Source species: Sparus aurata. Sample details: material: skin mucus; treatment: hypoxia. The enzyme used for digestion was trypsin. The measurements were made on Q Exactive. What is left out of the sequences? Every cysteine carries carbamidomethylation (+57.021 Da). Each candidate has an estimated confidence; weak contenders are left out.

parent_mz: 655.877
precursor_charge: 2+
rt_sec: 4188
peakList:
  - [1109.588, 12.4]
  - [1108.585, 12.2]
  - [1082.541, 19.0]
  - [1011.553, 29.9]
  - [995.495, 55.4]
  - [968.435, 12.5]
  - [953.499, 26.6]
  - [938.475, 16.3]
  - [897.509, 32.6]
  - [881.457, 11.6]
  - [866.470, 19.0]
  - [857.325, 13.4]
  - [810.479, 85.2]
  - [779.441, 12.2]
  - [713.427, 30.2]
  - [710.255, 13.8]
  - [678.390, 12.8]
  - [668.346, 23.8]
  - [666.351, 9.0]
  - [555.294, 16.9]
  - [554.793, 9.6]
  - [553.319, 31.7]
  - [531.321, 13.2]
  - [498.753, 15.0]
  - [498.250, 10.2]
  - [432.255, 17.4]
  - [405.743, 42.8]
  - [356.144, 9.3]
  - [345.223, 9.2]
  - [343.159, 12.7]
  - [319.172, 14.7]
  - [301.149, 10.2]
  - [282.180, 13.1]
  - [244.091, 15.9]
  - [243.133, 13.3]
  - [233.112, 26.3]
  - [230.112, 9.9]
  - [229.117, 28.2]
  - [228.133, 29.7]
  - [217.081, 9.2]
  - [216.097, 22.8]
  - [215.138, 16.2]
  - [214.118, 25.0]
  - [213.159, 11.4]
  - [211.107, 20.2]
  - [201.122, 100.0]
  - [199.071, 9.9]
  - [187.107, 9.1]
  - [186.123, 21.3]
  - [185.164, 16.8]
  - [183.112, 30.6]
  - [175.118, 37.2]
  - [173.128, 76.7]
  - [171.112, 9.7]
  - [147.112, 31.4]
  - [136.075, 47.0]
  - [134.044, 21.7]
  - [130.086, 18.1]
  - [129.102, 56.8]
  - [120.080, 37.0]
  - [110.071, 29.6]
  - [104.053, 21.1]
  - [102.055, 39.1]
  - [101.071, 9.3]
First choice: LSVNSPPTAVIGR
Posterior probability: 99%
Runners-up: none
Formula: C57H99N17O18
Theoretical neutral mass: 1309.7354 Da
Intensity explained: 33%
Bonds covered: 7 of 12
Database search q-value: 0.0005
Source protein: Protein-glutamine gamma-glutamyltransferase K (TGM1, A0A671UH94)
Organism: Sparus aurata
Residues whose order the peaks leave open: L1-S2, P7-V10, I11-G12
Peak assignments: a2 (173.128), y1 (175.118), b2-H2O (183.112), b2 (201.122), b3-H2O (282.180), int SVN (301.149), y3 (345.223), y8++ (405.743), y7 (713.427), y8 (810.479), y9 (897.509), y10 (1011.553)